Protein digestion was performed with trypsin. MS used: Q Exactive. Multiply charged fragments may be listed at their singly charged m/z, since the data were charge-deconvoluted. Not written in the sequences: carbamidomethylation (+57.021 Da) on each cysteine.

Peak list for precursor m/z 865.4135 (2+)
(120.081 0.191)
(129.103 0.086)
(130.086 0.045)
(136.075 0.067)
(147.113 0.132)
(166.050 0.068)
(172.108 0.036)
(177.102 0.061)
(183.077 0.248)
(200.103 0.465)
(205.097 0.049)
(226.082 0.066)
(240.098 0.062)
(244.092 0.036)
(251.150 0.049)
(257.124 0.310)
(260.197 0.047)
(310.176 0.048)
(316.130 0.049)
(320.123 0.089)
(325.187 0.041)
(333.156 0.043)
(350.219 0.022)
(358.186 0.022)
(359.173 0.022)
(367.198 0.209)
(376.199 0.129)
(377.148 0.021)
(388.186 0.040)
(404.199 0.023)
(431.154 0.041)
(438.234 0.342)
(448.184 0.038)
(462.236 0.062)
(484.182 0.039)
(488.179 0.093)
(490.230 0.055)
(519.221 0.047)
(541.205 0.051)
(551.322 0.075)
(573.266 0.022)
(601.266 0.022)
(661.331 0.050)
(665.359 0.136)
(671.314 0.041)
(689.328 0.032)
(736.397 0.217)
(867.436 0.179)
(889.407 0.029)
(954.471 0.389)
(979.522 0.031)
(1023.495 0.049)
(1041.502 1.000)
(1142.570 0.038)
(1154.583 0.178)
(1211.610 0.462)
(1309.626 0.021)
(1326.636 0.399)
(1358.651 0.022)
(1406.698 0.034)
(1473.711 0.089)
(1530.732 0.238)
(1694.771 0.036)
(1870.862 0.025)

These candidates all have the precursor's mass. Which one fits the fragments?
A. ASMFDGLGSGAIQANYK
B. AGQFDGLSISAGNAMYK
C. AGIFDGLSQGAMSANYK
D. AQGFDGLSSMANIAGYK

D
The b and y ions that match come to 3 for A, 12 for B, 3 for C and 19 for D.

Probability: 99%
Ion assignments:
147.113  y1
310.176  y2
367.198  y3
438.234  y4
551.322  y5
665.359  y6
736.397  y7
867.436  y8
954.471  y9
1041.502  y10
1154.583  y11
1211.610  y12
1326.636  y13
1473.711  y14
1530.732  y15
200.103  b2
257.124  b3
519.221  b5
689.328  b7
129.103  y1-18
130.086  y1-17
1023.495  y10-18
183.077  b2-17
240.098  b3-17
671.314  b7-18
172.108  a2
661.331  a7
177.102  internal GF-28
205.097  internal GF
320.123  internal GFD
333.156  internal QGF
377.148  internal GFDG
448.184  internal QGFD
120.081  immonium F
136.075  immonium Y